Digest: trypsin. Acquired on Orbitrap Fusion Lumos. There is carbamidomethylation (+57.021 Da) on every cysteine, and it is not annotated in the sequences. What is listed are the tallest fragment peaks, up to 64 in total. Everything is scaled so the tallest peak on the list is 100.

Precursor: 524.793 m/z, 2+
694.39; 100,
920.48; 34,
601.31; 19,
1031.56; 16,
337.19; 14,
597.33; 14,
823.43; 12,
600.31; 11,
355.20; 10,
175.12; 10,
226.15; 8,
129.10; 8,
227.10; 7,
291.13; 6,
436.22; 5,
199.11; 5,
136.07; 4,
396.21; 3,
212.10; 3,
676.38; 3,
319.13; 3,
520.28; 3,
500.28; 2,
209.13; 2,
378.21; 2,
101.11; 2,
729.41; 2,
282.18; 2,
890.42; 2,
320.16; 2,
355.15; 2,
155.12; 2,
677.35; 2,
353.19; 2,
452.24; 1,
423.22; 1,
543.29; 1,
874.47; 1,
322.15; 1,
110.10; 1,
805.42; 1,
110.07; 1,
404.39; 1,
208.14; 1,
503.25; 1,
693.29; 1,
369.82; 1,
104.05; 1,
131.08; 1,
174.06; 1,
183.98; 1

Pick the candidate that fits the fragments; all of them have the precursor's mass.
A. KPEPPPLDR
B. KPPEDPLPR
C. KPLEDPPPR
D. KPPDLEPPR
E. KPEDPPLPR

Answer: A
Series b and y, matched ions: 9 for A, 7 for B, 5 for C, 5 for D and 7 for E.

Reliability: near certain, 99%
Fragment annotation: [(175.12, "y1"), (500.28, "y4"), (597.33, "y5"), (694.39, "y6"), (823.43, "y7"), (920.48, "y8"), (226.15, "b2"), (355.20, "b3"), (874.47, "b8"), (676.38, "y6-H2O"), (805.42, "y7-H2O"), (208.14, "b2-H2O"), (209.13, "b2-NH3"), (337.19, "b3-H2O"), (101.11, "a1"), (199.11, "int PE-CO"), (227.10, "int PE"), (423.22, "int PPLD"), (520.28, "int PPPLD")]